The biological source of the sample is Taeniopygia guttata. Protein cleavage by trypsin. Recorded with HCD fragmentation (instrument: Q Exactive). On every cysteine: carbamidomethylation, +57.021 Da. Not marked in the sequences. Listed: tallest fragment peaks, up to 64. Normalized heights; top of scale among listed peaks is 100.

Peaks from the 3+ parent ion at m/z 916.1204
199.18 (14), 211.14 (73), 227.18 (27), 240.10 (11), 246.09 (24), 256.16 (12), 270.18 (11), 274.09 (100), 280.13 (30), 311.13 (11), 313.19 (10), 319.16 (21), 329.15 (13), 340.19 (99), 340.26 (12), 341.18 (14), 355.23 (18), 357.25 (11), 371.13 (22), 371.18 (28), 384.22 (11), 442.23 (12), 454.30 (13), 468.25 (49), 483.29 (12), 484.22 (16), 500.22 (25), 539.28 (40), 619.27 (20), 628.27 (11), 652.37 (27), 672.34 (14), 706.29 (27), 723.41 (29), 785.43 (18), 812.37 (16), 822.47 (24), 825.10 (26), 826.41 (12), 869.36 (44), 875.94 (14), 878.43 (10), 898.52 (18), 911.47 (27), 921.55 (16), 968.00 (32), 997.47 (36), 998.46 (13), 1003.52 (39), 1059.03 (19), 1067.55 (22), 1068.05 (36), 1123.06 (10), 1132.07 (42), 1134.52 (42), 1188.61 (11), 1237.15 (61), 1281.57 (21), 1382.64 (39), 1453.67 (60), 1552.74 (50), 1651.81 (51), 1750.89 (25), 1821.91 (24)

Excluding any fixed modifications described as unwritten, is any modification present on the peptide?
Yes, modified as follows: acetylation on the N-terminus.

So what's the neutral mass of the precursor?
Computed: 2745.339 Da. Method: (m/z − 1.00728) × 3.

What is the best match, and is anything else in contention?
1) [Acetyl]-ACPLEQALAVVVATFHKYSGNEGDK: 0.99

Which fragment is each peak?
211.14: int. PL, 246.09: a2, 256.16: int. ALA, 270.18: int. AVV, 274.09: b2, 311.13: int. EQA-H2O, 313.19: int. QAL, 319.16: y3, 329.15: int. EQA, 340.19: int. PLE, 355.23: int. ALAV, 384.22: int. QALA, 442.23: int. LEQA, 468.25: int. PLEQ, 484.22: b4, 500.22: int. CPLE, 539.28: int. PLEQA, 619.27: y6, 652.37: int. PLEQAL, 812.37: b7, 825.10: y23(3+), 826.41: y15(2+), 869.36: y8, 875.94: y16(2+), 911.47: y17(2+), 968.00: y18(2+), 997.47: y9, 1003.52: y19(2+), 1059.03: y20-NH3(2+), 1067.55: y20(2+), 1068.05: y20(2+) 13C, 1123.06: y21-H2O(2+), 1132.07: y21(2+), 1134.52: y10, 1188.61: y22(2+), 1237.15: y23(2+), 1281.57: y11, 1382.64: y12, 1453.67: y13, 1552.74: y14, 1651.81: y15, 1750.89: y16, 1821.91: y17